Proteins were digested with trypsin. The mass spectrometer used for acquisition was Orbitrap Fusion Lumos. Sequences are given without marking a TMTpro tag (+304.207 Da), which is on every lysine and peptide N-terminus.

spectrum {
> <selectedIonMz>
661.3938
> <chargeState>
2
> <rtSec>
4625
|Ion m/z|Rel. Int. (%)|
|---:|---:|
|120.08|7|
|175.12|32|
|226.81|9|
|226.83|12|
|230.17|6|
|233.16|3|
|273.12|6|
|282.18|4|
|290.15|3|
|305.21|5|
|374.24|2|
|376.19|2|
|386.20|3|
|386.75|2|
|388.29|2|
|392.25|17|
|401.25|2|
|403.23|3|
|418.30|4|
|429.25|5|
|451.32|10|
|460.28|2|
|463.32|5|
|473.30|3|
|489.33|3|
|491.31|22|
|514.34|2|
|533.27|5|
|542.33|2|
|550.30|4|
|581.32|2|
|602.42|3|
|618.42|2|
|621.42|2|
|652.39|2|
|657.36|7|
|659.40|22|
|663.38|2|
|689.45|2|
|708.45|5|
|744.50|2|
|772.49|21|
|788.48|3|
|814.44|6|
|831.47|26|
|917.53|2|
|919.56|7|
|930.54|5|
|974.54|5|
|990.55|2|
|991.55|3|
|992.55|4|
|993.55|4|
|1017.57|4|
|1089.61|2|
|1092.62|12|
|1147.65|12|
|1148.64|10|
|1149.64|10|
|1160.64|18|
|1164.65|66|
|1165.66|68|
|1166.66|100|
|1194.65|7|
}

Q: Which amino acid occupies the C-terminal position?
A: Arginine, i.e. R.

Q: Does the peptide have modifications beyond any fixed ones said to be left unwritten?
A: Negative.

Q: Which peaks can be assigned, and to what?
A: 175.12 y1; 290.15 y2; 403.23 y3; 550.30 y4; 663.38 y5; 831.47 y7; 930.54 y8; 392.25 b1; 491.31 b2; 659.40 b4; 772.49 b5; 919.56 b6; 273.12 y2-NH3; 386.20 y3-NH3; 533.27 y4-NH3; 814.44 y7-NH3; 473.30 b2-H2O; 463.32 a2; 744.50 a5; 652.39 p-H2O++; 282.18 internal-PAI; 376.19 internal-FLD; 429.25 internal-PAIF; 542.33 internal-PAIFL; 657.36 internal-PAIFLD; 120.08 F immonium; 305.21 tag ion

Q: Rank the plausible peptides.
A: SVPAIFLDR
Chance of being right: 99%
Close rivals: none

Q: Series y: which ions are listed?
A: y1, y2, y3, y4, y5, y7 and y8.